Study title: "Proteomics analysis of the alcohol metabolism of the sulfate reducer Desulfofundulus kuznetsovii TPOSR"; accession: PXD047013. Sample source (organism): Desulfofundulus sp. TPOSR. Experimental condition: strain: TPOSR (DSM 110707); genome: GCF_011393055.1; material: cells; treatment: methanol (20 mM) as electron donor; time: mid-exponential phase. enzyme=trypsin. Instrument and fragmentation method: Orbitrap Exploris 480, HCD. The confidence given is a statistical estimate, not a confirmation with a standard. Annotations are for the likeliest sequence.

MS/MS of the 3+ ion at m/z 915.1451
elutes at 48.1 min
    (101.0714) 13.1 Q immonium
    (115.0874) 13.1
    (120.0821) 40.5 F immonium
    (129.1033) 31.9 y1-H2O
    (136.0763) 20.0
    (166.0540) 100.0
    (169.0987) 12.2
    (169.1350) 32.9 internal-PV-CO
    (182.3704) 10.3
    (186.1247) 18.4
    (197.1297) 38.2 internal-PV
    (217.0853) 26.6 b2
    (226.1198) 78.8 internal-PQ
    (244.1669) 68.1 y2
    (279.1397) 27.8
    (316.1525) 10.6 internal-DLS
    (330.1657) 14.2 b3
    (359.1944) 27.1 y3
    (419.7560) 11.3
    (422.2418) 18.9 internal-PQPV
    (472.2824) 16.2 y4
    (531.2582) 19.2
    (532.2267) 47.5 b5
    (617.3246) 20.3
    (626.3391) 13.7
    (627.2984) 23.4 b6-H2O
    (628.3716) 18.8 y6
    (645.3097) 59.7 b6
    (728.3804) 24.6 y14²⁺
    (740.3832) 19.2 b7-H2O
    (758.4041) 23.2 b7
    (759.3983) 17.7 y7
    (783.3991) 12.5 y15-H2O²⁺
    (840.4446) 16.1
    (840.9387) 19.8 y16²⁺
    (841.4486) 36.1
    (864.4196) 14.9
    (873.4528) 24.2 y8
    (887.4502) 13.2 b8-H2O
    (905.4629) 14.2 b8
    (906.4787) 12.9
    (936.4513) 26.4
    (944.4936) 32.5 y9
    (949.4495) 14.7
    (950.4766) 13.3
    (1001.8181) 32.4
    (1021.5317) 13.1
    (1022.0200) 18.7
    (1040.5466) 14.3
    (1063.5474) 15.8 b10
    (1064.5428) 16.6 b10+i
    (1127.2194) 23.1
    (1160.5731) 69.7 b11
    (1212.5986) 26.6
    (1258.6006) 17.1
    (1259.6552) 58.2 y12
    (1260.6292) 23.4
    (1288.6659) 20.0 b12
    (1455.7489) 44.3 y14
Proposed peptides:
1. TDLSDIIFGTPQPVVSEANMGVLDPK [0.90]
Chemical formula: C121H195N29O41S
Precursor mass error: +12.7 ppm
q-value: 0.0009
Protein: Carbon monoxide dehydrogenase (SAMN02745219_00981, A0A1M6DNC7)
Protein positions: 250-275
Precursor neutral mass: 2742.413 Da
Peptide ends: one end was not made by the enzyme
Order taken from the database: T1-D2, S4-D5, G9-T10, P13-V14, V15-E17, G21-V22, P25-K26